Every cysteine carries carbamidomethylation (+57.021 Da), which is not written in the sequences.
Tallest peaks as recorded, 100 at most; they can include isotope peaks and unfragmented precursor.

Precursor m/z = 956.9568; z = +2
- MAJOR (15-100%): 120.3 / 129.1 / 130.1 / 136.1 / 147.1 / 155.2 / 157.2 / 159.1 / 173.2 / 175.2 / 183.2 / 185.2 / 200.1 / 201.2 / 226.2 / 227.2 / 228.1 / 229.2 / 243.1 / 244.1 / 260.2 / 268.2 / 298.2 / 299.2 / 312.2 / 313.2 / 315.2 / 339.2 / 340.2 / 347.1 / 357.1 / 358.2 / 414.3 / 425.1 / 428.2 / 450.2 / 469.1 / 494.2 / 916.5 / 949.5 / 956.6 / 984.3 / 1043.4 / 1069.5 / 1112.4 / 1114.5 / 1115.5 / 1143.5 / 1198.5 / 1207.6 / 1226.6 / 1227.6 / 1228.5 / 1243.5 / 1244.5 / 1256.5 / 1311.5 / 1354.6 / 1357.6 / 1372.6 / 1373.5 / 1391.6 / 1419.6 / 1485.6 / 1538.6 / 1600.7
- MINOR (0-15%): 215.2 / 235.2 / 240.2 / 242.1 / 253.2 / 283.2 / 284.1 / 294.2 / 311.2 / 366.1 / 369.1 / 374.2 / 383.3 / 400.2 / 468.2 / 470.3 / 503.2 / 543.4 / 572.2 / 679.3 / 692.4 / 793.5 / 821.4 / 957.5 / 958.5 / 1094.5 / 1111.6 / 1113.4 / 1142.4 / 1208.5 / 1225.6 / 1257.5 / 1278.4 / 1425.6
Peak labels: -
Sequence: no confident match

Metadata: Biological source: Homo sapiens. Experimental condition: run type: fraction series; strain: HCCLM3; material: cultured cells; health: hepatocellular carcinoma; medium: DMEM with 10% fetal bovine serum; extract: whole-cell lysate tryptic peptides, high-pH reversed-phase fractionated; fraction: 6. Proteolysis was carried out with trypsin. Run on Q Exactive HF, fragmented with HCD. Fragment masses are of low resolution, good to about 0.5 m/z.